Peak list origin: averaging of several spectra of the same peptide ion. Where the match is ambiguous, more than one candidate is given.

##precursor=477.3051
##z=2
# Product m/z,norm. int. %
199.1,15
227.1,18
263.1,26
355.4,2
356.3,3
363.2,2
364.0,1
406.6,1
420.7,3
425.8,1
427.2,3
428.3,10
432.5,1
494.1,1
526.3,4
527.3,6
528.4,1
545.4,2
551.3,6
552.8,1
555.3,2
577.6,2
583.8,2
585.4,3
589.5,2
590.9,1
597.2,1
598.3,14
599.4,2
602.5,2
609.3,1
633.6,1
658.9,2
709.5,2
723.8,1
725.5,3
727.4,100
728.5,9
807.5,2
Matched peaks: 428.3 (y4); 527.3 (y5 +V); 598.3 (y6 +A); 727.4 (y7 +E); 420.7 (y8²⁺ +I); 227.1 (b2 +LI); 356.3 (b3 +E); 427.2 (b4 +A); 526.3 (b5 +V); 807.5 (b8 +PAI); 199.1 (a2); 528.4 (y5 isotope); 599.4 (y6 isotope); 728.5 (y7 isotope)
Potential peptides:
  LIEAVPAIK (confidence 0.99)
Elemental formula: C45H80N10O12 | Intensity explained: 73% | Cleavages seen: 6 of 8

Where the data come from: The sample analysed here came from Schizosaccharomyces pombe. Spectra were acquired by CID fragmentation. Fragment tolerance: 0.5 m/z.